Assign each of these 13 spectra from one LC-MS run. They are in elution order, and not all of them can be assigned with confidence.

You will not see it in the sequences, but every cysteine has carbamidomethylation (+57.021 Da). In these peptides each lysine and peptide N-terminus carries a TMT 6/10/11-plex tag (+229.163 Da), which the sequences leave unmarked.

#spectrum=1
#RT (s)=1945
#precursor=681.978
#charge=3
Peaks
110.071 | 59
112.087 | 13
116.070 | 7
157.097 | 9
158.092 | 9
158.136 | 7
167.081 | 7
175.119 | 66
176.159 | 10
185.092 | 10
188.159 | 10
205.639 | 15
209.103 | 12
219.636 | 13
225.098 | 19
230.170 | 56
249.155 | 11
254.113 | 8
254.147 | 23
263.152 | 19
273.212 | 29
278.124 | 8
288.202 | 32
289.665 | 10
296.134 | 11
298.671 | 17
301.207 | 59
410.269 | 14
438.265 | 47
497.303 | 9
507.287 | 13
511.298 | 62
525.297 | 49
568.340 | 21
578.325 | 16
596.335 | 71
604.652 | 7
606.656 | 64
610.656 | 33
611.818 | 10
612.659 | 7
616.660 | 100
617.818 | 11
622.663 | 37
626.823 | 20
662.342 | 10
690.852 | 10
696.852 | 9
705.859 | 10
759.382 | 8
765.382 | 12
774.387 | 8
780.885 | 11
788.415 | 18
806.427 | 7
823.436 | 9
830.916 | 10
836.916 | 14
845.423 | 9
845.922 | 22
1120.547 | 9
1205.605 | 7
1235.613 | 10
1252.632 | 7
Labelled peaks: 110.071 -> immonium H; 112.087 -> immonium R-NH3; 158.092 -> y1-NH3; 175.119 -> y1; 219.636 -> b2^2; 225.098 -> int HS; 230.170 -> whole tag; 254.147 -> b3-H2O^2; 263.152 -> b3^2; 273.212 -> a1; 288.202 -> y2; 289.665 -> b4-H2O^2; 296.134 -> y5-H2O^2; 298.671 -> b4^2; 301.207 -> b1; 410.269 -> a2; 438.265 -> b2; 497.303 -> a3; 507.287 -> b3-H2O; 511.298 -> y5-H3PO4; 525.297 -> b3; 568.340 -> a4; 578.325 -> b4-H2O; 596.335 -> b4; 765.382 -> y6
ID: AHSAPS[+79.9663]SGTSSRPGS[+79.9663]IR
Match probability: 0.25
Other candidates: AHSAPSS[+79.9663]GTSSRPGS[+79.9663]IR - 0.20; AHSAPSSGTSS[+79.9663]RPGS[+79.9663]IR - 0.20; AHSAPSSGTS[+79.9663]SRPGS[+79.9663]IR - 0.20
Same sequence; the site is what is uncertain.

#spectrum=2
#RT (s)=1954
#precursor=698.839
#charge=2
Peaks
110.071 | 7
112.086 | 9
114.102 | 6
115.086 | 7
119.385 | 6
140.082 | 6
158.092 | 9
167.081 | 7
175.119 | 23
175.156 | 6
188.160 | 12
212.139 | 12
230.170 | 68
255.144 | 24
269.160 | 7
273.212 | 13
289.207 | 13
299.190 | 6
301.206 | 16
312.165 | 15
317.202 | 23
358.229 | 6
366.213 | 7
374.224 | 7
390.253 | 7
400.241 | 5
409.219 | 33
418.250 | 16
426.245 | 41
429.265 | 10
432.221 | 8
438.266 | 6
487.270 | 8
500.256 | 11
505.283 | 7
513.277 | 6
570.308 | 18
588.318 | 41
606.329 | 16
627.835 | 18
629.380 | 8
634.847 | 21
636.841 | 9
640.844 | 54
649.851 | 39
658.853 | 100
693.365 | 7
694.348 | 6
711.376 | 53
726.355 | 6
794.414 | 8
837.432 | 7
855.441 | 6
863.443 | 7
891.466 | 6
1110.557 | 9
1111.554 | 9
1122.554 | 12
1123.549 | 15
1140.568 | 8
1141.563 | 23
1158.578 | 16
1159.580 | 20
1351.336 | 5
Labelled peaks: 112.086 -> immonium R-NH3; 158.092 -> y1-NH3; 175.119 -> y1; 230.170 -> whole tag; 255.144 -> y2-NH3; 289.207 -> a1; 312.165 -> y3-NH3; 317.202 -> b1; 390.253 -> a2; 400.241 -> b2-H2O; 409.219 -> y4-NH3; 418.250 -> b2; 426.245 -> y4; 487.270 -> b3-H2O; 505.283 -> b3; 513.277 -> y5; 588.318 -> b4-H3PO4; 649.851 -> p-H3PO4^2; 693.365 -> y7-H2O; 694.348 -> y7-NH3; 711.376 -> y7; 794.414 -> y8-H3PO4
ID: STST[+79.9663]PTSPGPR
Match probability: 0.95

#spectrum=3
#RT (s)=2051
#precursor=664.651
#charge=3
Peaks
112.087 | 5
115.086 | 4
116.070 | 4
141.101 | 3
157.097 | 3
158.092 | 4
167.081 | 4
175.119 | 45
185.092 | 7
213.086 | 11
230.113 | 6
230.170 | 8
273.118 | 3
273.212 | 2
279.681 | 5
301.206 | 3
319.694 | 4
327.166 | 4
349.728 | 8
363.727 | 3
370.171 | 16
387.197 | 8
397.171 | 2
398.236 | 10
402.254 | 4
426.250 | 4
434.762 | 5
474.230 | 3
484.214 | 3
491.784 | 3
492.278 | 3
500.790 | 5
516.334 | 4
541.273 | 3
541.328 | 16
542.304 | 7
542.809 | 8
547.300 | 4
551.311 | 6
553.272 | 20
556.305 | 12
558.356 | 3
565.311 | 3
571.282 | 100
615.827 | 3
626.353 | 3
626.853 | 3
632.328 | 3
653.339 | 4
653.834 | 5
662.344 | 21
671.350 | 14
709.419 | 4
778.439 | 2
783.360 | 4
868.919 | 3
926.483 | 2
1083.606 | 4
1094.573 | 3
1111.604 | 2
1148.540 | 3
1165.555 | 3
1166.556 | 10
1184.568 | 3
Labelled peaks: 112.087 -> immonium R-NH3; 157.097 -> int PS-CO; 158.092 -> y1-NH3; 167.081 -> int PS-H2O; 175.119 -> y1; 185.092 -> int PS; 213.086 -> int PD; 230.170 -> whole tag; 273.118 -> y2-NH3; 273.212 -> a1; 279.681 -> b3^2; 301.206 -> b1; 319.694 -> b4-NH3^2; 363.727 -> b5^2; 370.171 -> y3-NH3; 387.197 -> y3; 397.171 -> int PDPS; 398.236 -> b6-H3PO4^2; 402.254 -> b2; 474.230 -> y4; 492.278 -> b8-H3PO4^2; 541.328 -> b3-NH3; 553.272 -> y5-H2O; 556.305 -> b9-H3PO4^2; 558.356 -> b3; 571.282 -> y5; 662.344 -> b11-H3PO4^2; 709.419 -> b5-NH3; 783.360 -> y7; 1111.604 -> b9-H3PO4
ID: ATRPAS[+79.9663]TSQPDPSPDR
Match probability: 0.85
Other candidates: ATRPASTS[+79.9663]QPDPSPDR - 0.05
Same sequence; the site is what is uncertain.

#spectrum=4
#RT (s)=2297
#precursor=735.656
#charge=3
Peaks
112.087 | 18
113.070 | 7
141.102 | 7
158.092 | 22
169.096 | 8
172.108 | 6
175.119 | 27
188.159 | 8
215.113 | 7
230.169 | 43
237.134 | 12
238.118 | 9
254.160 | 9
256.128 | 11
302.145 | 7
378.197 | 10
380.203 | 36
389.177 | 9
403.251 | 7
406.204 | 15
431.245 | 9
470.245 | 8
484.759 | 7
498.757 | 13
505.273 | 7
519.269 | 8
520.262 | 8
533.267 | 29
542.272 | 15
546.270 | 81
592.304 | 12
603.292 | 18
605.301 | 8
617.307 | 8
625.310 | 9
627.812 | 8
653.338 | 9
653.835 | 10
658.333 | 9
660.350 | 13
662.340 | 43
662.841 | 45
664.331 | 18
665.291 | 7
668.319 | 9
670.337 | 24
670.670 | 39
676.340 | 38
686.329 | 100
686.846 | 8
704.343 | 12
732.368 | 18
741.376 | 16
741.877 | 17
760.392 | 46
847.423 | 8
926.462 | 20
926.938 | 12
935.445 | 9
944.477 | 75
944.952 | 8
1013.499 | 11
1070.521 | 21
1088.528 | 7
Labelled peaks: 112.087 -> immonium R-NH3; 141.102 -> int PA-CO; 158.092 -> y1-NH3; 169.096 -> int PA; 175.119 -> y1; 215.113 -> y2-NH3; 230.169 -> whole tag; 238.118 -> int SPA-H2O; 254.160 -> int PR; 256.128 -> int SPA; 302.145 -> y3-NH3; 389.177 -> y4-NH3; 403.251 -> a3; 406.204 -> y4; 431.245 -> b3; 470.245 -> b8-H3PO4^2; 498.757 -> b9-H3PO4^2; 505.273 -> y5; 546.270 -> b4; 592.304 -> y6; 603.292 -> b5; 662.340 -> y14-H3PO4^2; 662.841 -> y14-H3PO4^2 M+1; 686.329 -> b6-H3PO4; 760.392 -> y8; 847.423 -> y9; 926.462 -> y10-H2O; 944.477 -> y10; 1013.499 -> y11-H3PO4; 1070.521 -> y12-H3PO4
ID: GGSDGT[+79.9663]PRGS[+79.9663]PSPASVSSGR
Match probability: 0.85
Other candidates: GGSDGT[+79.9663]PRGSPS[+79.9663]PASVSSGR - 0.15
Same sequence; the site is what is uncertain.

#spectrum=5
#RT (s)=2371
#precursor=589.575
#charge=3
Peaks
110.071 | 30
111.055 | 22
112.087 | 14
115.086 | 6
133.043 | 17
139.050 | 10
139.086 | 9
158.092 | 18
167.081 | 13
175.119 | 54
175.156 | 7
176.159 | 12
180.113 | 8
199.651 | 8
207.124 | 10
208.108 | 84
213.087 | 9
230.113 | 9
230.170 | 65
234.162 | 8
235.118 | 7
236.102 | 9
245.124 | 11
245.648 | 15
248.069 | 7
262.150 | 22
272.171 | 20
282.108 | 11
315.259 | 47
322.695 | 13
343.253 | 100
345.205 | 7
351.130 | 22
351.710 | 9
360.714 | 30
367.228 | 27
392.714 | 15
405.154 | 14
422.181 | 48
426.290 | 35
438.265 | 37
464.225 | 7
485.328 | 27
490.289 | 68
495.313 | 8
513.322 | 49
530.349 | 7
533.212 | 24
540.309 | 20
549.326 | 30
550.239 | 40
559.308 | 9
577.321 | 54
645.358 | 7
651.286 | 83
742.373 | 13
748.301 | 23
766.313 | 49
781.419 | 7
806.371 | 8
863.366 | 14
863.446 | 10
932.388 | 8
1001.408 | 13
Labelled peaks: 112.087 -> immonium R-NH3; 133.043 -> immonium C(cam); 158.092 -> y1-NH3; 175.119 -> y1; 213.087 -> int PD; 230.113 -> int TQ; 230.170 -> whole tag; 245.124 -> y2-NH3; 248.069 -> int SC; 262.150 -> y2; 315.259 -> a1; 343.253 -> b1; 405.154 -> y3-NH3; 422.181 -> y3; 426.290 -> b2-CH4SO; 490.289 -> b2; 513.322 -> b3-CH4SO; 533.212 -> y4-NH3; 549.326 -> a3; 550.239 -> y4; 559.308 -> b3-H2O; 577.321 -> b3; 651.286 -> y5; 748.301 -> y6-H2O; 766.313 -> y6; 806.371 -> b5-H3PO4; 863.366 -> y7; 932.388 -> y8-H3PO4; 1001.408 -> b6
ID: IM[+15.9949]SCS[+79.9663]PDTQCSR
Match probability: 0.98

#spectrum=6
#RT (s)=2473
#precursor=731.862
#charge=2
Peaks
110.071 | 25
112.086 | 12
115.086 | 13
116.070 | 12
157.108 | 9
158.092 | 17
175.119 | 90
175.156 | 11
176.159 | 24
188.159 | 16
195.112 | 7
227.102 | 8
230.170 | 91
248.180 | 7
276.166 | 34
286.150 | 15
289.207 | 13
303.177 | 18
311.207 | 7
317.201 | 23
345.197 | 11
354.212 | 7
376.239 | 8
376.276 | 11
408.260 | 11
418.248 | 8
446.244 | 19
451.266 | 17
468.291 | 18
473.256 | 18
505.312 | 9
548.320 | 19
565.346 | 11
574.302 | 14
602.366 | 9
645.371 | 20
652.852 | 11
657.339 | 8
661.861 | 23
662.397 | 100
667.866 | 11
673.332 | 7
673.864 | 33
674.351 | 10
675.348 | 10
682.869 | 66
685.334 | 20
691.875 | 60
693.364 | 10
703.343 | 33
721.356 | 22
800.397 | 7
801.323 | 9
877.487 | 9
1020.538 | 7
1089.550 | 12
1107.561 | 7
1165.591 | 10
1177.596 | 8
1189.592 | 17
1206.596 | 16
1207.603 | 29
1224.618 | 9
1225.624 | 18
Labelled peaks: 112.086 -> immonium R-NH3; 157.108 -> y1-H2O; 158.092 -> y1-NH3; 175.119 -> y1; 230.170 -> whole tag; 289.207 -> a1; 317.201 -> b1; 354.212 -> y3-NH3; 376.239 -> a2; 451.266 -> y4-NH3; 468.291 -> y4; 473.256 -> b3-H3PO4; 548.320 -> y5-NH3; 565.346 -> y5; 574.302 -> b4-H3PO4; 645.371 -> y6-NH3; 662.397 -> y6; 682.869 -> p-H3PO4^2; 703.343 -> b5-H3PO4; 800.397 -> b6-H3PO4; 801.323 -> b5
ID: SSS[+79.9663]TEPPPPVR
Match probability: 0.55
Other candidates: SS[+79.9663]STEPPPPVR - 0.25; SSST[+79.9663]EPPPPVR - 0.15
Same sequence; the site is what is uncertain.

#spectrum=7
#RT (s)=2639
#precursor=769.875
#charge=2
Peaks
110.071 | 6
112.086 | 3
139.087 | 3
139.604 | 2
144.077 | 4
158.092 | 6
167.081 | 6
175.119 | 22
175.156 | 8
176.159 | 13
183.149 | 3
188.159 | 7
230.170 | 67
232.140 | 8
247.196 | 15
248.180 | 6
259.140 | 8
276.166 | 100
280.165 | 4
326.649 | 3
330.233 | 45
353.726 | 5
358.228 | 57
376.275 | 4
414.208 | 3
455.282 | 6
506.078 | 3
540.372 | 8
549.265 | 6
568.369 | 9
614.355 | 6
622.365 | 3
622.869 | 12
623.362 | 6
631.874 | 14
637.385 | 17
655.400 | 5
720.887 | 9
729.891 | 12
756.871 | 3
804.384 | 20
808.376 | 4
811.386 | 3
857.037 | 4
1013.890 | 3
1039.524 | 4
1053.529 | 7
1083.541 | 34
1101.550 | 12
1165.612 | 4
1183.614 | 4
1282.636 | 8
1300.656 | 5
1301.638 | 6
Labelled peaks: 112.086 -> immonium R-NH3; 158.092 -> y1-NH3; 175.119 -> y1; 230.170 -> whole tag; 259.140 -> y2-NH3; 276.166 -> y2; 330.233 -> a1; 358.228 -> b1; 455.282 -> b2; 540.372 -> a3; 549.265 -> y5; 568.369 -> b3; 637.385 -> b4-H3PO4; 720.887 -> p-H3PO4^2; 804.384 -> y8; 1083.541 -> y11-H3PO4; 1165.612 -> b10-H3PO4
ID: QPLS[+79.9663]PSATGDTR
Match probability: 0.95

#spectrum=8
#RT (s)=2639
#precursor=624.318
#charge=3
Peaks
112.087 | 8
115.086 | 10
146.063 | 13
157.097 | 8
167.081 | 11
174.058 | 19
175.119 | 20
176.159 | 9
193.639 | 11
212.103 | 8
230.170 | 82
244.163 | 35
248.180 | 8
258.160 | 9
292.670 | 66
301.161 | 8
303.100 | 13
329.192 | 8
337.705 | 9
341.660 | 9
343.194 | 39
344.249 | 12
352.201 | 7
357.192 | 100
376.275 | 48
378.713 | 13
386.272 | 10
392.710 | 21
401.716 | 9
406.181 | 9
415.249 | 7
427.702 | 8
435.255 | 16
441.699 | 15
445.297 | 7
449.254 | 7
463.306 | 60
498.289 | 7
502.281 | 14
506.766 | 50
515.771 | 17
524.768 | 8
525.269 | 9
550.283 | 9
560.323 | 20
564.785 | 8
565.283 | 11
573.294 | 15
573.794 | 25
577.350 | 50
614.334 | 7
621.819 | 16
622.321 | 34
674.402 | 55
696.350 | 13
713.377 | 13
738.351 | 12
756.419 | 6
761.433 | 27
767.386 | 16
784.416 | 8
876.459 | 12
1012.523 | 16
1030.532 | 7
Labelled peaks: 112.087 -> immonium R-NH3; 193.639 -> b1^2; 212.103 -> int PN; 230.170 -> whole tag; 258.160 -> b2^2; 292.670 -> b3-H3PO4^2; 329.192 -> y4-NH3^2; 337.705 -> y4^2; 341.660 -> b3^2; 357.192 -> b4-H3PO4^2; 376.275 -> y1; 386.272 -> b1; 392.710 -> b5-H3PO4^2; 406.181 -> b4^2; 441.699 -> b5^2; 445.297 -> y2-H2O; 449.254 -> b6-H3PO4^2; 463.306 -> y2; 498.289 -> b2-NH3; 506.766 -> b7-H3PO4^2; 550.283 -> b8-H3PO4^2; 560.323 -> y3-NH3; 577.350 -> y3; 674.402 -> y4; 713.377 -> b4-H3PO4; 761.433 -> y5; 784.416 -> b5-H3PO4; 876.459 -> y6; 1012.523 -> b7-H3PO4
ID: RES[+79.9663]EALDSPNSK
Match probability: 0.99

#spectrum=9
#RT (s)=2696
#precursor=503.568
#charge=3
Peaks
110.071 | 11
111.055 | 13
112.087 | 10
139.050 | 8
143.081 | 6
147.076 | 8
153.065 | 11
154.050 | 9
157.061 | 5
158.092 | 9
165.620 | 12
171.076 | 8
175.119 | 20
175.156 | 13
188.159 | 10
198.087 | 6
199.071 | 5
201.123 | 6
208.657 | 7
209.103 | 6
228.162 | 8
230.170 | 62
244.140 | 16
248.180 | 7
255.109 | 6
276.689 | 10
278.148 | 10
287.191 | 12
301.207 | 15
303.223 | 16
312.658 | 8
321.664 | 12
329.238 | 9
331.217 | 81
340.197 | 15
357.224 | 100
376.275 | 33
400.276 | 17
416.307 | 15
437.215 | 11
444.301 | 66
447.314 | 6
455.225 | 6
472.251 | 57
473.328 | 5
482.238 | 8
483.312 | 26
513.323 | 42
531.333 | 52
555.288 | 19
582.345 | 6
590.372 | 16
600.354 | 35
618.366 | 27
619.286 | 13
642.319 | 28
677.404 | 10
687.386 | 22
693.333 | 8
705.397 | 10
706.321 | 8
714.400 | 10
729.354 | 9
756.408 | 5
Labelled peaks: 112.087 -> immonium R-NH3; 158.092 -> y1-NH3; 175.119 -> y1; 201.123 -> int LS; 230.170 -> whole tag; 244.140 -> y2-H3PO4; 303.223 -> a1; 331.217 -> b1; 357.224 -> y3-H3PO4; 416.307 -> a2; 444.301 -> b2; 472.251 -> y4-H3PO4; 513.323 -> b3-H2O; 531.333 -> b3; 590.372 -> a4; 600.354 -> b4-H2O; 618.366 -> b4; 619.286 -> y5-H3PO4; 677.404 -> a5; 687.386 -> b5-H2O; 705.397 -> b5; 706.321 -> y6-H3PO4
ID: TLSSSSM[+15.9949]DLS[+79.9663]R
Match probability: 0.99

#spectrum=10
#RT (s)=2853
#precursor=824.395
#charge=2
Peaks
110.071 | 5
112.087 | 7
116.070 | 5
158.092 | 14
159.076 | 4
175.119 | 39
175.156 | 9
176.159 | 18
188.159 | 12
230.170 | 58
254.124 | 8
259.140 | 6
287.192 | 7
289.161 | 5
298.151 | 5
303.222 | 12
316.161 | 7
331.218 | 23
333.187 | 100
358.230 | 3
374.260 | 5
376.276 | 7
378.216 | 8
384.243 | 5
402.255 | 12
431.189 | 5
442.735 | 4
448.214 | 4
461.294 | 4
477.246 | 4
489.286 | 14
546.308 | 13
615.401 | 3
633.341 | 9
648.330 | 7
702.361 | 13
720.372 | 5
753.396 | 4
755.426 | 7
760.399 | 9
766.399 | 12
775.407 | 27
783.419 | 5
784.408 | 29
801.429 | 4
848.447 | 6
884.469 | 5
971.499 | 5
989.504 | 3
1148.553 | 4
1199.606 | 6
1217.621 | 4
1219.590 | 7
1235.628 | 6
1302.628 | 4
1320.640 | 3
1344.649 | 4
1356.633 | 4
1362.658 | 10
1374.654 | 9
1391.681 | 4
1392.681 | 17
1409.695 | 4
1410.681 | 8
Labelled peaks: 112.087 -> immonium R-NH3; 158.092 -> y1-NH3; 159.076 -> int AS; 175.119 -> y1; 230.170 -> whole tag; 259.140 -> y2-NH3; 303.222 -> a1; 316.161 -> y3-NH3; 331.218 -> b1; 333.187 -> y3; 374.260 -> a2; 384.243 -> b2-H2O; 402.255 -> b2; 431.189 -> y4-NH3; 448.214 -> y4; 461.294 -> a3; 489.286 -> b3; 546.308 -> b4; 633.341 -> b5; 648.330 -> y6; 702.361 -> b6-H3PO4; 775.407 -> p-H3PO4^2; 801.429 -> b7-H3PO4; 848.447 -> y8; 989.504 -> b9-H3PO4; 1148.553 -> y12-H3PO4; 1217.621 -> b11-H3PO4; 1219.590 -> y13-H3PO4
ID: TASGSS[+79.9663]VTSLDGTR
Match probability: 0.75
Other candidates: TASGSSVT[+79.9663]SLDGTR - 0.20
Same sequence; the site is what is uncertain.

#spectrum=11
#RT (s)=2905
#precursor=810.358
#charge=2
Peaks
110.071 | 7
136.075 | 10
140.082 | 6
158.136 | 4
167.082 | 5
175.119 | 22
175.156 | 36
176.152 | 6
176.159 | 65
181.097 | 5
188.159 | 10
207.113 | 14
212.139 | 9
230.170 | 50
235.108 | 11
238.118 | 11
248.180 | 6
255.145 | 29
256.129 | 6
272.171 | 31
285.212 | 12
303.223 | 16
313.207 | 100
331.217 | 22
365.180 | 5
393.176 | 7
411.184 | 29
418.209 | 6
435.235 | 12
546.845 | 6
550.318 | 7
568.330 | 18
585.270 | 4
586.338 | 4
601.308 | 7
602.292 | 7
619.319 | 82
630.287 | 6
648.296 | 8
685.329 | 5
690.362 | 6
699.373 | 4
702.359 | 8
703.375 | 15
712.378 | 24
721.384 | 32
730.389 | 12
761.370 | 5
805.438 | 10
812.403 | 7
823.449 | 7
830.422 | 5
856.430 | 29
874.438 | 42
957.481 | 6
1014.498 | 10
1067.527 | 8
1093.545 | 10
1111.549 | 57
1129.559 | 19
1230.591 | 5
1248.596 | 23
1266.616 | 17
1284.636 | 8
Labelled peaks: 136.075 -> immonium Y; 175.119 -> y1; 230.170 -> whole tag; 238.118 -> int PGT-H2O; 255.145 -> y2-NH3; 256.129 -> int PGT; 272.171 -> y2; 411.184 -> b1; 418.209 -> y3-NH3; 435.235 -> y3; 568.330 -> b4-H3PO4; 601.308 -> y5-H2O; 602.292 -> y5-NH3; 619.319 -> y5; 648.296 -> b4-H2O; 702.359 -> y6-H3PO4; 761.370 -> p-H3PO4^2; 856.430 -> y8-H3PO4; 957.481 -> y9-H3PO4; 1014.498 -> y10-H3PO4; 1111.549 -> y11-H3PO4
ID: T[+79.9663]PGTPGT[+79.9663]PSYPR
Match probability: 0.80
Other candidates: T[+79.9663]PGT[+79.9663]PGTPSYPR - 0.15
Same sequence; the site is what is uncertain.

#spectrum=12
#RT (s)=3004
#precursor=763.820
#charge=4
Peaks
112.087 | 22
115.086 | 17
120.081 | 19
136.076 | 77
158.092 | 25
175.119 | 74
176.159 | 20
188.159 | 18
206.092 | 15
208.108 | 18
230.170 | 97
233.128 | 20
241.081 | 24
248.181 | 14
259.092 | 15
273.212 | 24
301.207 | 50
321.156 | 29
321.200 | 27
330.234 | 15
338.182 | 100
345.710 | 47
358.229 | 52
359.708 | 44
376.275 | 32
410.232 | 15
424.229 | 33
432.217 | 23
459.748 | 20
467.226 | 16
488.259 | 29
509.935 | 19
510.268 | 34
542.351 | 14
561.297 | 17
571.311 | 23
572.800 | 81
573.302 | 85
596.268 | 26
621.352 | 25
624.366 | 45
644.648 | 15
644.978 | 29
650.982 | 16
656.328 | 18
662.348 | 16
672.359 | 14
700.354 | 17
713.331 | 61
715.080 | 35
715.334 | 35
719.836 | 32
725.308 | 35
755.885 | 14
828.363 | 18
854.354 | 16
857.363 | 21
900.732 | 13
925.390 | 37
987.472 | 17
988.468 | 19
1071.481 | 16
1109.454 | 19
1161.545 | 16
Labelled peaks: 112.087 -> immonium R-NH3; 136.076 -> immonium Y; 158.092 -> y1-NH3; 175.119 -> y1; 230.170 -> whole tag; 273.212 -> a1; 301.207 -> b1; 321.156 -> y2-NH3; 321.200 -> b4^2; 338.182 -> y2; 467.226 -> y3; 572.800 -> b8^2; 573.302 -> b8^2 M+1; 596.268 -> y4; 624.366 -> b4-NH3; 725.308 -> y5; 854.354 -> y6; 925.390 -> y7
ID: APSRPYQDTRGS[+79.9663]YGS[+79.9663]DAEEEEYR
Match probability: 0.25
Other candidates: APSRPYQDTRGSY[+79.9663]GS[+79.9663]DAEEEEYR - 0.20; APSRPYQDT[+79.9663]RGSYGS[+79.9663]DAEEEEYR - 0.15; APSRPYQDTRGS[+79.9663]Y[+79.9663]GSDAEEEEYR - 0.10
Same sequence; the site is what is uncertain.

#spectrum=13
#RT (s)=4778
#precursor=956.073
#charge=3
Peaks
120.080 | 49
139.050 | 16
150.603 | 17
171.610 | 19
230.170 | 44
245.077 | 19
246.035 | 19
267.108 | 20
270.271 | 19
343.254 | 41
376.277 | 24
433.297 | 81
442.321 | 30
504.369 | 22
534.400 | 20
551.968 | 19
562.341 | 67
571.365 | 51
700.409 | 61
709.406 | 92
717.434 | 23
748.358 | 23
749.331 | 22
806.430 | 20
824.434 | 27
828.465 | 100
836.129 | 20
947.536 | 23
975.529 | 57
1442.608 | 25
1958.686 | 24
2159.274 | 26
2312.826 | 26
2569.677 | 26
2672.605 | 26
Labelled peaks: 120.080 -> immonium F; 230.170 -> whole tag; 245.077 -> int DE; 343.254 -> b1; 376.277 -> y1; 433.297 -> y2; 442.321 -> b2; 562.341 -> y3; 571.365 -> b3; 700.409 -> b4; 709.406 -> y4; 806.430 -> y5-H2O; 824.434 -> y5; 828.465 -> b5; 947.536 -> a6; 975.529 -> b6
ID: LVEEQFSS[+79.9663]S[+79.9663]SEEGDEDFEGK
Match probability: 0.20
Other candidates: LVEEQFSS[+79.9663]SS[+79.9663]EEGDEDFEGK - 0.20; LVEEQFSSS[+79.9663]S[+79.9663]EEGDEDFEGK - 0.15; LVEEQFS[+79.9663]S[+79.9663]SSEEGDEDFEGK - 0.15
Same sequence; the site is what is uncertain.

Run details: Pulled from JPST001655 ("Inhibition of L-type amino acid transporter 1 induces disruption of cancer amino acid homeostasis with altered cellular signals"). Taxonomy: Homo sapiens. The peptides come from proteins digested with trypsin. Acquisition instrument: Q Exactive.